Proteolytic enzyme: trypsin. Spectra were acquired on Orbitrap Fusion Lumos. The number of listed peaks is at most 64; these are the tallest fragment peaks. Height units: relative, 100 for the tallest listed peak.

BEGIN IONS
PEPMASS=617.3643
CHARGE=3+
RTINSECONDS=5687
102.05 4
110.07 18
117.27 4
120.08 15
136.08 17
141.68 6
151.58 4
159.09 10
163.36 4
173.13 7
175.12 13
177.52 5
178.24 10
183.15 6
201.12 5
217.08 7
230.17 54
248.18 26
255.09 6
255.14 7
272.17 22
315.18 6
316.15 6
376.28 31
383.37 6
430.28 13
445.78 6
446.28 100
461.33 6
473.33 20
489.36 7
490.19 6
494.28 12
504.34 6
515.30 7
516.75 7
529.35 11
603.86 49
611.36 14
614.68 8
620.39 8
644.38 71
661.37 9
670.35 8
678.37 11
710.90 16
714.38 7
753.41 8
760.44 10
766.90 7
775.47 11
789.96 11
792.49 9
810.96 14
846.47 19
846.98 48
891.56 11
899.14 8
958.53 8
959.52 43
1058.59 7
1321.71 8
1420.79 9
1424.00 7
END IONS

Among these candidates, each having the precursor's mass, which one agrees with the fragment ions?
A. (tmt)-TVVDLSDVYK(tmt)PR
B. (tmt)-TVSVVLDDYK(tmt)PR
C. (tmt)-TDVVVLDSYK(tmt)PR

The answer is A.

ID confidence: confident
Fragment ions: 175.12 is y1 +R, 272.17 is y2 +P, 792.49 is y4 +YK(tmt), 891.56 is y5 +V, 446.28 is y5(2+), 603.86 is y8(2+) +LSD, 661.37 is y9(2+) +D, 1420.79 is y10 +V, 710.90 is y10(2+), 760.44 is y11(2+) +V, 430.28 is b2 +(tmt)-TV, 529.35 is b3 +V, 644.38 is b4 +D, 959.52 is b7 +LSD, 1058.59 is b8 +V, 789.96 is b10(2+) +YK(tmt), 255.14 is y2-NH3, 775.47 is y4-NH3, 611.36 is precursor-H2O(3+), 173.13 is int(LS-CO), 201.12 is int(LS), 316.15 is int(DLS), 620.39 is int(VYK(tmt)), 136.08 is Y immonium, 230.17 is cleaved tag